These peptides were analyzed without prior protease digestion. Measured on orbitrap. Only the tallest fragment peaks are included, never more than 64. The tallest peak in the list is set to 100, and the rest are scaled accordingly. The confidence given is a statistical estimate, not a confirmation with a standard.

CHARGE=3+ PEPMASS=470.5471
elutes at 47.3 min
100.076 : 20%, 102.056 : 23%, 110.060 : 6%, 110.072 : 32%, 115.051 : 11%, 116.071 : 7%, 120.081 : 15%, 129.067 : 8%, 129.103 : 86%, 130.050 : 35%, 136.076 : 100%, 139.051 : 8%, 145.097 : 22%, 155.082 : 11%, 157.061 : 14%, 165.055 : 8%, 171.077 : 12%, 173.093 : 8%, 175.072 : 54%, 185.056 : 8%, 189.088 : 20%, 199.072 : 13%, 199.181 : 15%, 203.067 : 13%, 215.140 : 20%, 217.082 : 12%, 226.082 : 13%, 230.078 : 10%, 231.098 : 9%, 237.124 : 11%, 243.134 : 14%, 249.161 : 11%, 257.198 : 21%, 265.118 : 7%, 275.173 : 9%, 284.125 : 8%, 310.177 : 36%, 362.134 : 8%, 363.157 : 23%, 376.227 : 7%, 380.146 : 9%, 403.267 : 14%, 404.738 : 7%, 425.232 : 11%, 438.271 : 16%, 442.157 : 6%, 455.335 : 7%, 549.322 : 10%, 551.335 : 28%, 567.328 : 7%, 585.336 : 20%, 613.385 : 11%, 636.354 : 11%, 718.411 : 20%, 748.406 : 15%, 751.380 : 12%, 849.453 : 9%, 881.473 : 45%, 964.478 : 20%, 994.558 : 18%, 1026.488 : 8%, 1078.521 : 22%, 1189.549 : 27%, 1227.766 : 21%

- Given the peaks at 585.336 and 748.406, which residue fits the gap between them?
  Gap 163.070: tyrosine (Y), residue mass 163.063.

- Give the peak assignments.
  310.18 = y2+ | 438.27 = y3+ | 585.34 = y4+ | 748.41 = y5+ | 849.45 = y6+ | 425.23 = y6++ | 964.48 = y7+ | 1078.52 = y8+ | 203.07 = b2+ | 567.33 = y4-H2O+ | 1189.55 = y9-H2O+ | 185.06 = b2-H2O+ | 175.07 = a2+ | 362.13 = internal DTY-H2O | 380.15 = internal DTY | 102.06 = imm. E | 120.08 = imm. F | 136.08 = imm. Y

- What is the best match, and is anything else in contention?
  DSENDTYFKKY
Match confidence: 99%
Lower-ranked matches: -

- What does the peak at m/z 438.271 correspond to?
  The ion at m/z 438.271 is y3+, corresponding to the last 3 residues (KKY), charge 1+.

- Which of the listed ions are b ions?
  b2.